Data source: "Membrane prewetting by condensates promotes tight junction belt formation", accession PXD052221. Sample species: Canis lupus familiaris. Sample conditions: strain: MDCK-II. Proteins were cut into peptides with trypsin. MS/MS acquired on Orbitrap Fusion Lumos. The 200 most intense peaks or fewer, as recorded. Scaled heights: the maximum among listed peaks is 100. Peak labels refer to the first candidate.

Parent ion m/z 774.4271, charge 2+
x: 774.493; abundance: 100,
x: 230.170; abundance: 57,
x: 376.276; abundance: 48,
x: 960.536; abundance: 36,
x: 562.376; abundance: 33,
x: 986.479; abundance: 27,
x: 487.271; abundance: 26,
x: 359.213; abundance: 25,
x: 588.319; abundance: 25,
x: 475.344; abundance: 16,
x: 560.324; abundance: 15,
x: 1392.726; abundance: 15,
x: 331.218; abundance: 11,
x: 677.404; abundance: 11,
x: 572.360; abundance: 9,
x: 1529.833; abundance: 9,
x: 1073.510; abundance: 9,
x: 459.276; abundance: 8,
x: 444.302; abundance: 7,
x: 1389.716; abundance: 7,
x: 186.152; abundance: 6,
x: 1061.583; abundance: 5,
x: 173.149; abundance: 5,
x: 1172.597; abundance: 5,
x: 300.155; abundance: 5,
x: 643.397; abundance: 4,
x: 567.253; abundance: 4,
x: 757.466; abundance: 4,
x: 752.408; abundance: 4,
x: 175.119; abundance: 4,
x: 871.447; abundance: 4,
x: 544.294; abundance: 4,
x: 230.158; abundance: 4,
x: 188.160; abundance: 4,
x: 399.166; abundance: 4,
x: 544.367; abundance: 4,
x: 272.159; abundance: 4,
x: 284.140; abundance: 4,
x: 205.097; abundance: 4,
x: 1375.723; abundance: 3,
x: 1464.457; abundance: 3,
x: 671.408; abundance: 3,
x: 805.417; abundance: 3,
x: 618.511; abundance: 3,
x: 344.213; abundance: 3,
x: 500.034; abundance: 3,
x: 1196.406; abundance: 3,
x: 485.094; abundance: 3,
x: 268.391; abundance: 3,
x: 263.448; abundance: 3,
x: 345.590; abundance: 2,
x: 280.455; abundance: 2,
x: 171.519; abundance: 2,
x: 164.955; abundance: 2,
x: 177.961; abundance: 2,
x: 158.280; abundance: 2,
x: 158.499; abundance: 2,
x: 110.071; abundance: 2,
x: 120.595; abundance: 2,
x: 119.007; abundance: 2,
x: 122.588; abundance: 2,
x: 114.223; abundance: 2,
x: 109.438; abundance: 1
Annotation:
tag ion 230.170
PW internal 284.140
a1 331.218
b1 359.213
y1 376.276
PWD internal 399.166
a2 459.276
y2 475.344
b2 487.271
y3-H2O 544.367
a3 560.324
y3 562.376
b3 588.319
y4 677.404
b5 871.447
y6 960.536
b6 986.479
y7 1061.583
b7 1073.510
Candidates, best first:
1. [TMT6plex]-EQTPWDSVK[TMT6plex] (near certain)
Chemical formula: C64[13C]8H112N14[15N]2O21
Theoretical neutral mass: 1546.8397 Da
Explained intensity: 58%
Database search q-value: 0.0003
Observed mass: 1546.840 Da